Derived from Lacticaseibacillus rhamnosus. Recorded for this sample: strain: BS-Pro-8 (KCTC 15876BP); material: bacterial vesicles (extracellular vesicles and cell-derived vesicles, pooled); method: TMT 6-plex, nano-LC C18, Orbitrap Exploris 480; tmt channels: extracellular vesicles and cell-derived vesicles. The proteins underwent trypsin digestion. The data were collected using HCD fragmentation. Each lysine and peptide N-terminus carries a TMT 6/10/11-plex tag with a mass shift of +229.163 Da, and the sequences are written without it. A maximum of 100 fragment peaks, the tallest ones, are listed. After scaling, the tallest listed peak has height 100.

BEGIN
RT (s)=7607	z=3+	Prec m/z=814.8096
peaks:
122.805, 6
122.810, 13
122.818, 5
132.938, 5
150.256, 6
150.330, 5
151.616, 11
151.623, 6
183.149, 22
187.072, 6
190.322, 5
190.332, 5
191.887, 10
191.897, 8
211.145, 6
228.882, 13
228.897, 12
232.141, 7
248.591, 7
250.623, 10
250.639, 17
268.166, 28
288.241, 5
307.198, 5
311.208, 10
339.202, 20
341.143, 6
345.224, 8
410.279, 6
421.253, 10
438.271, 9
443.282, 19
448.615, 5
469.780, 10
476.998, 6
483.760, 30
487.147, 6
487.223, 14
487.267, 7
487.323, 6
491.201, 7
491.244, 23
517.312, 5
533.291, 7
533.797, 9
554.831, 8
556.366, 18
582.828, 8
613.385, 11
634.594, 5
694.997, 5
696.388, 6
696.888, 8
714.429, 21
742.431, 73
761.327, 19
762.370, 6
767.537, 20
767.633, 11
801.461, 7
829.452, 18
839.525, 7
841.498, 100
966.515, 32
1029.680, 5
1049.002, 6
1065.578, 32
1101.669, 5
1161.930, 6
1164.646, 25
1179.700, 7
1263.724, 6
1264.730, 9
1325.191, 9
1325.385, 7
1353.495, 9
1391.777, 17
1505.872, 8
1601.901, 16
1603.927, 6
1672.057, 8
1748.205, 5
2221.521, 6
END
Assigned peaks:
y2 232.14
y3 345.22
y6 714.43
y7 829.45
y8 966.52
y8^2 483.76
y9 1065.58
y9^2 533.29
y10 1164.65
y10^2 582.83
y11 1263.72
y13 1391.78
y13^2 696.39
y15 1601.90
y15^2 801.46
b3 443.28
b4 556.37
b5 613.39
b6 742.43
b7 841.50
b11 1179.70
int PI-28 183.15
int GE 187.07
int PI 211.15
int PIG 268.17
int PIGA 339.20
int PIGAV 438.27
y9^2 13C 533.80
y13^2 13C 696.89
y11 13C 1264.73
Candidates:
- AAAIGEVPIGAVVVHDQQIIGR (prob. 99%)
Elemental formula: C106[13C]4H185N30[15N]O31 | Theoretical neutral mass: 2441.3957 Da | Error: +4.6 ppm | Matched intensity: 57% | Bonds covered: 14 of 21 | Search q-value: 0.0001 | Residues whose order the peaks leave open: A1-A3, P8-I9, G10-A11, Q17-I19, G21-R22